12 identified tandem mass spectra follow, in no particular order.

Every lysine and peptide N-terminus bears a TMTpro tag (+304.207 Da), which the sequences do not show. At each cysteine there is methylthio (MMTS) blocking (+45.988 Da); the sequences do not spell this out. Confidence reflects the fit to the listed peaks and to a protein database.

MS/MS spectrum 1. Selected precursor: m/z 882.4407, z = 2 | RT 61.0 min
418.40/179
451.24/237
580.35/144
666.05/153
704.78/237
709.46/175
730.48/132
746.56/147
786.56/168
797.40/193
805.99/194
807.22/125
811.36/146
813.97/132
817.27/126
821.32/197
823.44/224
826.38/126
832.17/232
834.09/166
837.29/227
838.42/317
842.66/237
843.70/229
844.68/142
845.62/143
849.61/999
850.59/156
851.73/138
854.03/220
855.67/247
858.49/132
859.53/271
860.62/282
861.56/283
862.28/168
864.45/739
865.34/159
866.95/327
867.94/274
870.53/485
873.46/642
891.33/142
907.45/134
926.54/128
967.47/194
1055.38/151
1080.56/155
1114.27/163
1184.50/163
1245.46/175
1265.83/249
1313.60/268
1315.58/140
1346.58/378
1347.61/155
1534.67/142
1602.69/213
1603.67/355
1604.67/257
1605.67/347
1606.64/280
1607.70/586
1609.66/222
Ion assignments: 451.24 (y1 +K) | 580.35 (y2 +E) | 709.46 (y3 +E) | 838.42 (y4 +E) | 967.47 (y5 +E) | 1245.46 (y7 +CE) | 1346.58 (y8 +T) | 418.40 (b1 +L) | 797.40 (b4 +TCE) | 926.54 (b5 +E) | 1055.38 (b6 +E) | 1184.50 (b7 +E) | 1313.60 (b8 +E) | 821.32 (y4-NH3) | 873.46 (precursor-H2O++) | 1347.61 (y8 iso1)
First choice: LTCEEEEEK
Assignment confidence: near certain, 99%
Mods: only the fixed ones; Error: +3.1 ppm; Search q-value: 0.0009; Order not fixed by the main ion series: C3-E4

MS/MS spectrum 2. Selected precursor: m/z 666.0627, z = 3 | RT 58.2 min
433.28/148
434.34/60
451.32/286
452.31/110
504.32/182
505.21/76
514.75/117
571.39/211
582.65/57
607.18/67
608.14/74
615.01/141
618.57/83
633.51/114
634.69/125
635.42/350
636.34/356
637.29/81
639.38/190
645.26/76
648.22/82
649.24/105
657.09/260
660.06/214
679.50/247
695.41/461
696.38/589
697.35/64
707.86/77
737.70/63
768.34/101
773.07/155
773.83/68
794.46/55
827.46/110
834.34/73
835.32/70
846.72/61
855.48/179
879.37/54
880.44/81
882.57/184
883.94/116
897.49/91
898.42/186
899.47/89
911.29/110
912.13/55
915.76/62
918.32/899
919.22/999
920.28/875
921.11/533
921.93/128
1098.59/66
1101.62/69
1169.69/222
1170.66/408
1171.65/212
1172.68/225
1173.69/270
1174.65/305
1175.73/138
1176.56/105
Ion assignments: 451.32 (y1 +K) | 639.38 (y3 +GM) | 768.34 (y4 +E) | 855.48 (y5 +S) | 773.07 (y9++) | 514.75 (b4++) | 571.39 (b5++ +L) | 615.01 (b6++ +S) | 679.50 (b7++ +E) | 707.86 (b8++ +G) | 433.28 (y1-H2O) | 660.06 (precursor-H2O+++)
First choice: FKGSLSEGMK
Assignment confidence: very likely, 90%
Mods: only the fixed ones; Error: +0.9 ppm; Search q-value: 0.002; Protein match: Serine/threonine-protein kinase PRP4 homolog (PRP4K, Q13523); Order not fixed by the main ion series: K2-S4

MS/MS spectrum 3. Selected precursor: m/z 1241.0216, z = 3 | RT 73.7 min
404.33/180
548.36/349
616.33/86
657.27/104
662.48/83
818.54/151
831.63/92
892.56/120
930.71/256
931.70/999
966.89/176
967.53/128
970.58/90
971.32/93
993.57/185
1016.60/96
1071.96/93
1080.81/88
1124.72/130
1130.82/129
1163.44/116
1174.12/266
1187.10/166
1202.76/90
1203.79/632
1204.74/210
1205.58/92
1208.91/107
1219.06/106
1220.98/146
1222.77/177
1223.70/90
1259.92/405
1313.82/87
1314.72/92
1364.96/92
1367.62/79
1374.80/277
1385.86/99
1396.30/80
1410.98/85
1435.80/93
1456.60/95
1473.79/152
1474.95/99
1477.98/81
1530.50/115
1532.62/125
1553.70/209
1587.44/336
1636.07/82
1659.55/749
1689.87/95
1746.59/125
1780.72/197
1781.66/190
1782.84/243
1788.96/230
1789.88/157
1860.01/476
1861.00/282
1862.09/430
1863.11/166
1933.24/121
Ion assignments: 548.36 (y2 +PK) | 662.48 (y3 +N) | 892.56 (y5 +TE) | 993.57 (y6 +T) | 1203.79 (y8 +PI) | 1636.07 (y9 +K) | 818.54 (y9++) | 1862.09 (y11 +PE) | 1933.24 (y12 +A) | 1016.60 (y13++ +V) | 1124.72 (y15++ +SE) | 1174.12 (y16++ +V) | 1396.30 (y20++) | 1553.70 (y23++ +TNV) | 1659.55 (y25++ +PD) | 404.33 (b1 +V) | 616.33 (b3 +PD) | 831.63 (b5 +TN) | 1130.82 (b8 +VSL) | 1374.80 (b10 +ED) | 1473.79 (b11 +V) | 1689.87 (b13 +SE) | 1788.96 (b14 +V) | 1860.01 (b15 +A) | 1259.92 (b18++ +PEK) | 1364.96 (b20++ +PI) | 1530.50 (b23++ +TTE) | 1587.44 (b24++ +N) | 1222.77 (y17-H2O++) | 930.71 (b15++ or b6) | 1204.74 (y8 iso1) | 1474.95 (b11 iso1) | 1789.88 (b14 iso1) | 1861.00 (b15 iso1) | 1863.11 (y11 iso1)
First choice: VPDTNVSLEDVSEVAPEKPITTENPK
Assignment confidence: near certain, 99%
Mods: only the fixed ones; Error: +3.7 ppm; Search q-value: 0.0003; Protein match: Reticulon-3 (RTN3, O95197); Order not fixed by the main ion series: P2-D3, T4-N5, S7-L8, E9-D10, S12-E13, P16-E17, P19-I20, T22-E23, P25-K26

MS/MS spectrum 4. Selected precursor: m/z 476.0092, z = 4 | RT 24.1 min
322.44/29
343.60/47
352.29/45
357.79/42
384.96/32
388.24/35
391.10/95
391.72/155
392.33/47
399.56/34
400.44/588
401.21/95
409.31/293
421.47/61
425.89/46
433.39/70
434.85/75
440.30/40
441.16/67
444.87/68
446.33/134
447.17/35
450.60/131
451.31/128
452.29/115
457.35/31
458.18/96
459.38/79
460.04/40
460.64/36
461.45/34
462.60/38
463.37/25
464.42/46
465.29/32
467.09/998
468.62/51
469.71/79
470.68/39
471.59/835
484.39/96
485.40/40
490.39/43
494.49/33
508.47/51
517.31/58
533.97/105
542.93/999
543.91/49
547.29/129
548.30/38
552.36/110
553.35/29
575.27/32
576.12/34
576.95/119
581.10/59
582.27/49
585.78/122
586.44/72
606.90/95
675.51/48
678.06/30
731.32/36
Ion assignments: 451.31 (y1 +K) | 552.36 (y2 +T) | 409.31 (y4++ +QH) | 467.09 (y5++ +D) | 585.78 (y7++ +HT) | 391.10 (y7+++) | 547.29 (b2 +QN) | 731.32 (b4 +PS) | 542.93 (b7++ +HTD) | 606.90 (b8++ +Q) | 576.95 (y7-H2O++) | 533.97 (b7-H2O++) | 484.39 (b10+++ or y10-H2O+++) | 471.59 (precursor-H2O++++) | 548.30 (b2 iso1) | 553.35 (y2 iso1)
First choice: QNPSHTDQHTK
Assignment confidence: near certain, 99%
Mods: only the fixed ones; Error: +1.5 ppm; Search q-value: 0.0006; Protein match: Ankyrin repeat domain-containing protein 11 (ANKRD11, Q6UB99); Order not fixed by the main ion series: Q1-N2, P3-S4, H5-T6

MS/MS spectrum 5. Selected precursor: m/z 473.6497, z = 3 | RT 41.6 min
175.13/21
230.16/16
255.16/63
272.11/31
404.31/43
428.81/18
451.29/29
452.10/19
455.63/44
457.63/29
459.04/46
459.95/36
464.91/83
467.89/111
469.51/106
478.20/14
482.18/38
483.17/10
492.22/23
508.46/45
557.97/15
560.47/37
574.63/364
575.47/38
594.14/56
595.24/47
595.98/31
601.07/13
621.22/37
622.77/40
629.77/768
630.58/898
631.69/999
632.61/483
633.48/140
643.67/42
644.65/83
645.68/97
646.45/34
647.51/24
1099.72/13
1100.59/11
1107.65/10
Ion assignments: 175.13 (y1 +R) | 272.11 (y2 +P) | 482.18 (y4 +PI) | 508.46 (y6++ +TK) | 404.31 (b1 +V) | 469.51 (b3++ +TK) | 574.63 (b5++ +PI) | 622.77 (b6++ +P) | 255.16 (y2-NH3) | 467.89 (precursor-H2O+++) | 483.17 (y4 iso1)
First choice: VTKPIPR
Assignment confidence: very likely, 90%
Mods: only the fixed ones; Error: +0.5 ppm; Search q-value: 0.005; Protein match: Ubiquitin carboxyl-terminal hydrolase 42 (USP42, Q9H9J4); Order not fixed by the main ion series: T2-K3, P4-I5

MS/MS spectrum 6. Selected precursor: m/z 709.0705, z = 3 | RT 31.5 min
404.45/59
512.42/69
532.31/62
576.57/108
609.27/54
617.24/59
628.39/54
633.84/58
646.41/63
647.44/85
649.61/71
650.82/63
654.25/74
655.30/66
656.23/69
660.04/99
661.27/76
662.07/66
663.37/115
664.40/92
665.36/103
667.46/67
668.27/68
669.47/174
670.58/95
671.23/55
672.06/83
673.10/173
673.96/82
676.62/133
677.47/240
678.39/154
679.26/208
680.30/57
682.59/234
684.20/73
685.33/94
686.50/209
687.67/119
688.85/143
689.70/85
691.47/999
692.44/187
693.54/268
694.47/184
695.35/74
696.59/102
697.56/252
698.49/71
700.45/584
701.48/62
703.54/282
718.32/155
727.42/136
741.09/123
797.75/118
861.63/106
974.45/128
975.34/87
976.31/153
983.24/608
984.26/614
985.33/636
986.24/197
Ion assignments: 532.31 (y4) | 974.45 (y8) | 512.42 (b4++) | 576.57 (b5++ +Q) | 741.09 (b8++ +SNQ) | 797.75 (b9++ +I) | 861.63 (b10++ +Q) | 976.31 (b12++ +TQ) | 628.39 (y5-NH3) | 975.34 (y8 iso1)
First choice: KASQQSNQIQTQR
Assignment confidence: very likely, 90%
Mods: only the fixed ones; Error: +0.0 ppm; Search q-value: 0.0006; Protein match: CTD small phosphatase-like protein 2 (CTDSPL2, Q05D32); Order not fixed by the main ion series: K1-Q4, S6-Q8, T11-Q12

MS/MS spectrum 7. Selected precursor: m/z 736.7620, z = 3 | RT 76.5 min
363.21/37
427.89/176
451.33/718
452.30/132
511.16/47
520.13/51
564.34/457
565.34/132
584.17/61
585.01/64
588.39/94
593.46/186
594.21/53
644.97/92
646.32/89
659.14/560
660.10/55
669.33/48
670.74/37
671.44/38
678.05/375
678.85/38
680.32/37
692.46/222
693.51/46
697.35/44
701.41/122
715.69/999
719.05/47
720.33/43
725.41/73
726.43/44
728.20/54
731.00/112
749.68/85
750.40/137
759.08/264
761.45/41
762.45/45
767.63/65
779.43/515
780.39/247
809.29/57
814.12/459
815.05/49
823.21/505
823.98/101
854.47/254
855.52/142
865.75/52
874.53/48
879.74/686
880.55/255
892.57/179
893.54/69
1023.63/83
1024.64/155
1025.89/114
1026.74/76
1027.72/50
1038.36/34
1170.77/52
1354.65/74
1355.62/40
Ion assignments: 451.33 (y1 +K) | 564.34 (y2 +L) | 692.46 (y3 +Q) | 779.43 (y4 +S) | 892.57 (y5 +I) | 1023.63 (y6 +M) | 1170.77 (y7 +F) | 1354.65 (y9 +PS) | 678.05 (y9++) | 588.39 (b3 +IAV) | 725.41 (b4 +H) | 363.21 (b4++) | 854.47 (b5 +E) | 427.89 (b5++) | 593.46 (b8++ +PSF) | 659.14 (b9++ +M) | 715.69 (b10++ +I) | 759.08 (b11++ +S) | 823.21 (b12++ +Q) | 879.74 (b13++ +L) | 761.45 (y4-H2O) | 762.45 (y4-NH3) | 874.53 (y5-H2O) | 814.12 (b12-H2O++) | 750.40 (b11-H2O++ or b11-NH3++) | 731.00 (precursor-H2O+++) | 452.30 (y1 iso1) | 565.34 (y2 iso1) | 693.51 (y3 iso1) | 726.43 (b4 iso1) | 780.39 (y4 iso1) | 855.52 (b5 iso1) | 893.54 (y5 iso1) | 1355.62 (y9 iso1)
First choice: IAVHEPSFMISQLK
Assignment confidence: near certain, 99%
Mods: only the fixed ones; Error: +0.4 ppm; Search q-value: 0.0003; Protein match: Stromal interaction molecule 2 (STIM2, Q9P246); Order not fixed by the main ion series: I1-V3, P6-S7

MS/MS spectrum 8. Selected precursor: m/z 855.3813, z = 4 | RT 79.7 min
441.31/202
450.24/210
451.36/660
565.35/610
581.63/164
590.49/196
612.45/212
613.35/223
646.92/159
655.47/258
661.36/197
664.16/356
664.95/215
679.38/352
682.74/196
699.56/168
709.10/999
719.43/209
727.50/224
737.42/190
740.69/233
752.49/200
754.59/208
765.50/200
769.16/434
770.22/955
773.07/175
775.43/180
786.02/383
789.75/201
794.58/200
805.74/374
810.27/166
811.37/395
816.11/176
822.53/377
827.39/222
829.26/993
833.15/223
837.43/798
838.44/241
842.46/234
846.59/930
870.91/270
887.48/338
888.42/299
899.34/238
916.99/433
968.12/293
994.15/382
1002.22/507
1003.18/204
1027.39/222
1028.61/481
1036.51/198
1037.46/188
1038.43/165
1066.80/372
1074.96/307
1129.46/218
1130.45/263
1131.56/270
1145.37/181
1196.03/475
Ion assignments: 451.36 (y1 +K) | 565.35 (y2 +N) | 679.38 (y3 +N) | 810.27 (y4 +M) | 1002.22 (y14++) | 1145.37 (y17++ +SEA) | 770.22 (b5) | 899.34 (b6 +E) | 1129.46 (b8 +TE) | 737.42 (b12++) | 916.99 (b15++ +DIM) | 661.36 (y3-H2O) | 786.02 (b13-H2O++) | 842.46 (b14-H2O++)
First choice: ACASSETESEAGDIMDQQFEEMNNK
Assignment confidence: very likely, 90%
Mods: only the fixed ones; Error: -0.1 ppm; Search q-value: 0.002; Protein match: Tetratricopeptide repeat protein 28 (TTC28, Q96AY4); Order not fixed by the main ion series: A1-S5, T7-E8, S9-A11, D13-M15, D16-E21

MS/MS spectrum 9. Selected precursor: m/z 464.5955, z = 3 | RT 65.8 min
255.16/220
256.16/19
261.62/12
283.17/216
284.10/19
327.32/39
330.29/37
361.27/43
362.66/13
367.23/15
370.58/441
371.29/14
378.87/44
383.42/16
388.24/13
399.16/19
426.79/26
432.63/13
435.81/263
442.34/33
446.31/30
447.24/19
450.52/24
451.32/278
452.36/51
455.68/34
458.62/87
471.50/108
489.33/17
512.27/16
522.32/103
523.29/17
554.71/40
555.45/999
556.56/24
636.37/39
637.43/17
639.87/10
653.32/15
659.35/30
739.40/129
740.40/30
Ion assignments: 451.32 (y1 +K) | 522.32 (y2 +A) | 327.32 (y3++ +M) | 739.40 (b4) | 370.58 (b4++) | 435.81 (b5++ +M) | 471.50 (b6++ +A) | 636.37 (y3-NH3) | 361.27 (b4-H2O++) | 426.79 (b5-H2O++) | 458.62 (precursor-H2O+++) | 452.36 (y1 iso1) | 523.29 (y2 iso1) | 637.43 (y3-NH3 iso1) | 740.40 (b4 iso1)
First choice: CITAMAK
Assignment confidence: very likely, 90%
Mods: only the fixed ones; Error: +1.1 ppm; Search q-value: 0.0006; Protein match: Paxillin (PXN, P49023); Order not fixed by the main ion series: C1-A4

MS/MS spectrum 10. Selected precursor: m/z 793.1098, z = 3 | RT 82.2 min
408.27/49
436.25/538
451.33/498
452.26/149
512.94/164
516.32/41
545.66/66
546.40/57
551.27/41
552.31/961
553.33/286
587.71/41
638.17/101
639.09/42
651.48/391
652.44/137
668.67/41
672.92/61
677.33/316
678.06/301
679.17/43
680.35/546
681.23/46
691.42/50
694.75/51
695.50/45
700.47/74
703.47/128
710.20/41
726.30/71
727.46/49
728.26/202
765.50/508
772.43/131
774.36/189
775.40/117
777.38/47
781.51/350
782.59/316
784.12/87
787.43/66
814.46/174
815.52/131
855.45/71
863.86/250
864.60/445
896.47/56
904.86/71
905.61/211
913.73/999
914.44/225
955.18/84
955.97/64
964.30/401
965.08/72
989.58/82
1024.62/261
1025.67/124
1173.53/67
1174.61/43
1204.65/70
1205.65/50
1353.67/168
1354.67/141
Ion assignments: 451.33 (y1 +K) | 552.31 (y2 +T) | 651.48 (y3 +V) | 814.46 (y4 +Y) | 1024.62 (y6 +PL) | 512.94 (y6++) | 1173.53 (y7 +C) | 703.47 (b4) | 774.36 (b5 +A) | 989.58 (b7 +SQ) | 1204.65 (b9 +TN) | 1353.67 (b10 +C) | 677.33 (b10++) | 863.86 (b13++ +PLY) | 913.73 (b14++ +V) | 964.30 (b15++ +T) | 955.18 (b15-H2O++) | 452.26 (y1 iso1) | 553.33 (y2 iso1) | 652.44 (y3 iso1) | 775.40 (b5 iso1) | 1025.67 (y6 iso1) | 1174.61 (y7 iso1) | 1205.65 (b9 iso1) | 1354.67 (b10 iso1)
First choice: AITIASQTNCPLYVTK
Assignment confidence: near certain, 99%
Mods: only the fixed ones; Error: +1.4 ppm; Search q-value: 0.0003; Protein match: Dihydropyrimidinase-related protein 3 (DPYSL3, Q14195); Order not fixed by the main ion series: A1-I4, S6-Q7, T8-N9, P11-L12

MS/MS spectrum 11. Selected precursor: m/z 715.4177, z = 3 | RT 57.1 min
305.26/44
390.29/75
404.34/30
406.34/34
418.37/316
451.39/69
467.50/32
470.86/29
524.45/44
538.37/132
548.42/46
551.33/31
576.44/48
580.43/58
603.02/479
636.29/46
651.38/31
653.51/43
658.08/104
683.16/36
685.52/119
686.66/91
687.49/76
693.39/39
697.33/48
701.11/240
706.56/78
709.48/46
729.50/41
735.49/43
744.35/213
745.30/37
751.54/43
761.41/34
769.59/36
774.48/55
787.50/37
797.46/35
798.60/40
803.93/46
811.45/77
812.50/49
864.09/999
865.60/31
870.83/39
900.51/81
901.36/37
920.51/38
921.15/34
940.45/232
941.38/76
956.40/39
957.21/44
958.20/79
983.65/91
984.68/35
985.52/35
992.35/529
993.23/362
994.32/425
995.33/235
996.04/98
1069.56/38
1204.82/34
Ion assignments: 451.39 (y1 +K) | 538.37 (y2 +S) | 744.35 (y4 +GC) | 940.45 (y6 +PV) | 470.86 (y6++) | 1069.56 (y7 +E) | 751.54 (y8++ +K) | 864.09 (y10++ +PQ) | 418.37 (b1 +L) | 1204.82 (b5) | 603.02 (b5++) | 701.11 (b7++ +PV) | 729.50 (b8++ +G) | 390.29 (a1) | 745.30 (y4 iso1) | 941.38 (y6 iso1)
First choice: LPQKEPVGCSK
Assignment confidence: near certain, 99%
Mods: only the fixed ones; Error: -0.1 ppm; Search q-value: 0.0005; Protein match: NHS-like protein 3 (NHSL3, Q9P206); Order not fixed by the main ion series: P2-Q3, P6-V7

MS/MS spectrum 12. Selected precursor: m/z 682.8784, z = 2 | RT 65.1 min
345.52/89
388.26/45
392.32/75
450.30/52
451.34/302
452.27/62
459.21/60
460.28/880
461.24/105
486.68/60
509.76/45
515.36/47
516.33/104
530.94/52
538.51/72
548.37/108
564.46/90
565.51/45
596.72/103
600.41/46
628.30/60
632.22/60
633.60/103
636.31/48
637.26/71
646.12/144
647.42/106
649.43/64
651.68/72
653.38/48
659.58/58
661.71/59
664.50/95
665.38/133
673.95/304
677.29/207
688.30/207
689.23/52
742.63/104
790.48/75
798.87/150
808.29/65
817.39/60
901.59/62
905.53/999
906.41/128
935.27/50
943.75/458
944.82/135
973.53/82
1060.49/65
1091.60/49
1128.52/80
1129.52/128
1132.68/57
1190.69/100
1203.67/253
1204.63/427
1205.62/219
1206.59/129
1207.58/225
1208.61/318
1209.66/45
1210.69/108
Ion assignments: 460.28 (y3 +WVR) | 688.30 (y5 +LD) | 817.39 (y6 +E) | 973.53 (y8 +GV) | 392.32 (b1 +S) | 548.37 (b3 +GV) | 677.29 (b4 +E) | 790.48 (b5 +L) | 905.53 (b6 +D) | 1091.60 (b7 +W) | 1190.69 (b8 +V) | 649.43 (a4) | 673.95 (precursor-H2O++) | 461.24 (y3 iso1) | 689.23 (y5 iso1) | 906.41 (b6 iso1)
First choice: SGVELDWVR
Assignment confidence: near certain, 99%
Mods: only the fixed ones; Error: +0.1 ppm; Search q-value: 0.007; Protein match: Ubiquitin carboxyl-terminal hydrolase 42 (USP42, Q9H9J4); Order not fixed by the main ion series: G2-V3

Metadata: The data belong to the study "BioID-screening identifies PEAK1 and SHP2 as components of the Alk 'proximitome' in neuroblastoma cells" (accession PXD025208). Organism: Homo sapiens. The study used BioID proximity labelling to identify proteins near the receptor tyrosine kinase ALK in neuroblastoma cells. Cells expressing inducible ALK-BirA* fusions were stimulated with ALKAL ligands with or without the ALK inhibitor lorlatinib. Biotinylated proteins were pulled down and quantified by TMT multiplexing. The digest was prepared with trypsin. Instrument and fragmentation method: Orbitrap Fusion Lumos, CID. MS2 resolution: low (0.5 m/z tolerance).